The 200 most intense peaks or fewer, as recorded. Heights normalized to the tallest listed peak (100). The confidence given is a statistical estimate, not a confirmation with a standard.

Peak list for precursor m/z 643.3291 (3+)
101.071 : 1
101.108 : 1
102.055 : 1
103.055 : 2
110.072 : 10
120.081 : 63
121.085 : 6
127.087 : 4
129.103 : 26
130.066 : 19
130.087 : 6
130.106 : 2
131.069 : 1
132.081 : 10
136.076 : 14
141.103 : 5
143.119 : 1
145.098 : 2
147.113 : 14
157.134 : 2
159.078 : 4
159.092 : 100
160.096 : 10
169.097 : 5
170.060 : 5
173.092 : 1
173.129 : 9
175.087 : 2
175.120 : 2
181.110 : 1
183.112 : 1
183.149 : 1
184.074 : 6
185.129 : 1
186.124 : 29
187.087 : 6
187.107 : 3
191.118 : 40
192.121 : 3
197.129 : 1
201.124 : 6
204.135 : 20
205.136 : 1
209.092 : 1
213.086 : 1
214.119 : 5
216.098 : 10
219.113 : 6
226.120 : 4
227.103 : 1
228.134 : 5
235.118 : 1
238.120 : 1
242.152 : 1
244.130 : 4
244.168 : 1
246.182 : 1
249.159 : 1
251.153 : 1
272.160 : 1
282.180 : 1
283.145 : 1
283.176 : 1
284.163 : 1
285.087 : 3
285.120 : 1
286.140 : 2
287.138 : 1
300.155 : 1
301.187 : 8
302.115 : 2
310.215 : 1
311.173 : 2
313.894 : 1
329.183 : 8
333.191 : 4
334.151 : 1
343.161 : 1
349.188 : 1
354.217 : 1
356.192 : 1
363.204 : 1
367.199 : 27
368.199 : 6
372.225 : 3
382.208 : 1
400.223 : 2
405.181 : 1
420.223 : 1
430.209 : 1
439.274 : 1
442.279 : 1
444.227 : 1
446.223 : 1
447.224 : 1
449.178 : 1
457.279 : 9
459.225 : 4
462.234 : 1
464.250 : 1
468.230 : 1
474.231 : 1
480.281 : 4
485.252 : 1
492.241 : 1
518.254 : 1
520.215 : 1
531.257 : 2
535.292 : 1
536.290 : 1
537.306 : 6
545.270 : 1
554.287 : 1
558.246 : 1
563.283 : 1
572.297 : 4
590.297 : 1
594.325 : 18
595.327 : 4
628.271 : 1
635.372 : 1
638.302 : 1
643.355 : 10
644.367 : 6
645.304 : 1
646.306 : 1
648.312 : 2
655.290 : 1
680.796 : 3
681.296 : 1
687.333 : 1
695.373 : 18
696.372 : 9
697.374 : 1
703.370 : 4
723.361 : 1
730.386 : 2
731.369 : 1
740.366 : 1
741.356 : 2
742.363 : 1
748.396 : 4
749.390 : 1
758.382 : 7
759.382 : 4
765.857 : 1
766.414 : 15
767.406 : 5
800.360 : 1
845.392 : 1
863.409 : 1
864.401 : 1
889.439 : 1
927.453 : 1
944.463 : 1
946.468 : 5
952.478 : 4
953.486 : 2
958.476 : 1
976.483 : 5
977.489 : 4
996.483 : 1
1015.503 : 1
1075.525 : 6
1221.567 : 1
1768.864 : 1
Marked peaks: imm K (101.11); imm F (120.08); imm F isotope (121.09); y1-18 (129.10); y1-17 (130.09); y1-18 isotope (130.11); imm Y (136.08); int AT-28 (145.10); y1 (147.11); int TG (159.08); imm W (159.09); imm W isotope (160.10); int AT (173.09); y2-18 (186.12); y2-17 (187.11); a2 (191.12); a2 isotope (192.12); y2 (204.14); y2 isotope (205.14); int TGG (216.10); b2 (219.11); int GGL (228.13); int DK (244.13); int ATGG (287.14); int WD (302.12); int TGGL (329.18); y3-18 (349.19); y3 (367.20); y3 isotope (368.20); int WDK (430.21); y9-17^2+ (468.23); y4 (480.28); b4 (520.22); int WDKT (531.26); y5 (537.31); y6 (594.33); y6 isotope (595.33); b5 (648.31); b13-18^2+ (687.33); y7 (695.37); y7 isotope (696.37); y7 2nd isotope (697.37); y8-18 (748.40); y8-17 (749.39); y8 (766.41); b8-18 (845.39); b8 (863.41); y9 (952.48); y9 isotope (953.49); b9-18 (958.48); b9 (976.48); b9 isotope (977.49)
Top hit: AFWDKTGGLWATGGLYGK
ID confidence: very high, 99%
Mass error: +1.4 ppm; Share of listed intensity explained: 65%; Cleavages seen: 13 of 17; Order not fixed by the main ion series: A1-F2, W3-D4, T6-G8

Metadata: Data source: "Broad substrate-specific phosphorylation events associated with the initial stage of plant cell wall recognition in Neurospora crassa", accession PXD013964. The sample originates from Neurospora crassa. Experimental condition: strain: FGSC 2489; genotype: wild type; medium: Vogel's salts, pre-grown on 2% sucrose; treatment: D-xylose; dose: 2 mM; time: 2 minute. Digestion of the proteins employed trypsin. The instrument in this experiment was Q Exactive.